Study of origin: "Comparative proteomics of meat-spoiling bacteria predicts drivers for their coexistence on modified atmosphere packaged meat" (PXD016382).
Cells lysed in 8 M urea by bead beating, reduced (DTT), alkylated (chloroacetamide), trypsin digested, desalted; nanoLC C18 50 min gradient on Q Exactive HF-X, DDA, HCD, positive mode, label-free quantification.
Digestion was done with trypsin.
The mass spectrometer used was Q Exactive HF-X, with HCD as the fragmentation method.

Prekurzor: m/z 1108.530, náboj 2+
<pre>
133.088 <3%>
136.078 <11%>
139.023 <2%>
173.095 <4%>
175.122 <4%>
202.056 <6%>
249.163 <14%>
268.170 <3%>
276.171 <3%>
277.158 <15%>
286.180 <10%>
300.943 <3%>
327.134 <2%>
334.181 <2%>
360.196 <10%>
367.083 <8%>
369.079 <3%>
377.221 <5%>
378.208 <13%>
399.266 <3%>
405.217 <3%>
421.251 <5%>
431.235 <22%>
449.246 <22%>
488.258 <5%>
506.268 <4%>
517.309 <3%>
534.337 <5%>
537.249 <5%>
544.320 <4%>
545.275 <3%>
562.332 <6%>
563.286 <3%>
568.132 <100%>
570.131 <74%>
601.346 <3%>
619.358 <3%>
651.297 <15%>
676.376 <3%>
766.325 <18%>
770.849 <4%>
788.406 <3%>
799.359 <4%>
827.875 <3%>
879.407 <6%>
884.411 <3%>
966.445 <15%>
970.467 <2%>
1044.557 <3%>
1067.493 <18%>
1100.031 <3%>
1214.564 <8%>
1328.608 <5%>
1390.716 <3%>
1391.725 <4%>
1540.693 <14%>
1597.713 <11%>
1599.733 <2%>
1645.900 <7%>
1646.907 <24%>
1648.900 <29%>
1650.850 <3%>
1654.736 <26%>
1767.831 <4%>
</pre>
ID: YITALGGPDNFTSIDNC[Carbamidomethyl]TTR
Match probability: 0.99
Monoisotopic mass: 2215.0215 Da
Share of listed intensity explained: 52%
Bonds covered: 17 of 19
Order taken from the database: Y1-I2, P8-D9
Peak labels:
<pre>
133.088 <3%> [?]
136.078 <11%> [imm(Y)]
139.023 <2%> [?]
173.095 <4%> [internal-TA]
175.122 <4%> [y1+]
202.056 <6%> [?]
249.163 <14%> [a2+]
268.170 <3%> [internal-ITA-H2O]
276.171 <3%> [y2+]
277.158 <15%> [b2+]
286.180 <10%> [internal-ITA]
300.943 <3%> [?]
327.134 <2%> [internal-PDN]
334.181 <2%> [?]
360.196 <10%> [b3-H2O+]
367.083 <8%> [?]
369.079 <3%> [?]
377.221 <5%> [y3+]
378.208 <13%> [b3+]
399.266 <3%> [internal-ITAL]
405.217 <3%> [?]
421.251 <5%> [a4+]
431.235 <22%> [b4-H2O+]
449.246 <22%> [b4+]
488.258 <5%> [?]
506.268 <4%> [?]
517.309 <3%> [?]
534.337 <5%> [a5+]
537.249 <5%> [y4+]
544.320 <4%> [b5-H2O+]
545.275 <3%> [?]
562.332 <6%> [b5+]
563.286 <3%> [?]
568.132 <100%> [?]
570.131 <74%> [?]
601.346 <3%> [b6-H2O+]
619.358 <3%> [b6+]
651.297 <15%> [y5+]
676.376 <3%> [b7+]
766.325 <18%> [y6+]
770.849 <4%> [y13++]
788.406 <3%> [?]
799.359 <4%> [y14++]
827.875 <3%> [y15++]
879.407 <6%> [y7+]
884.411 <3%> [y16++]
966.445 <15%> [y8+]
970.467 <2%> [?]
1044.557 <3%> [?]
1067.493 <18%> [y9+]
1100.031 <3%> [?]
1214.564 <8%> [y10+]
1328.608 <5%> [y11+]
1390.716 <3%> [?]
1391.725 <4%> [?]
1540.693 <14%> [y13+]
1597.713 <11%> [y14+]
1599.733 <2%> [?]
1645.900 <7%> [?]
1646.907 <24%> [?]
1648.900 <29%> [?]
1650.850 <3%> [?]
1654.736 <26%> [y15+]
1767.831 <4%> [y16+]
</pre>